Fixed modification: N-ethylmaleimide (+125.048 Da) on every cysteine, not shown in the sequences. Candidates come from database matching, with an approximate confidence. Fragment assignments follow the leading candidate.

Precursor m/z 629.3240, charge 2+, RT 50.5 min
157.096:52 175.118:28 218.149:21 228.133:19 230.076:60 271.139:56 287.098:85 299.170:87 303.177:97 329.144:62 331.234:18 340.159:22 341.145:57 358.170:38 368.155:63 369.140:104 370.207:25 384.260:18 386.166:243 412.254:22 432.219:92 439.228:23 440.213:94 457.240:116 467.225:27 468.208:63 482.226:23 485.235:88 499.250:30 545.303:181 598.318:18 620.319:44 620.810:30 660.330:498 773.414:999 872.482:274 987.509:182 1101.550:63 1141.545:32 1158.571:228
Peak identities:
157.096  b2
175.118  y1
230.076  internal ND
271.139  b3
287.098  internal GND
303.177  y3
329.144  internal NDV
358.170  a4
368.155  b4-H2O
369.140  b4-NH3
386.166  b4
432.219  y4
457.240  a5
467.225  b5-H2O
468.208  b5-NH3
485.235  b5
545.303  y5
598.318  b6
620.319  precursor-H2O^2
620.810  precursor-NH3^2
660.330  y6
773.414  y7
872.482  y8
987.509  y9
1101.550  y10
1141.545  y11-NH3
1158.571  y11
Best match: VGNDVIDLEGAR
Conf.: 99%
Other possibilities: none
Calculated monoisotopic mass: 1256.6361 Da; Error: -2.1 ppm; Intensity explained: 89%; Cleavages seen: 10 of 11; Observed mass: 1256.633 Da

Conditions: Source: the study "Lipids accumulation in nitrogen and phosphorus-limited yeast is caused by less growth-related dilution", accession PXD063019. The study covers Yarrowia lipolytica and Rhodotorula toruloides. Digested with trypsin. Fragmentation = HCD.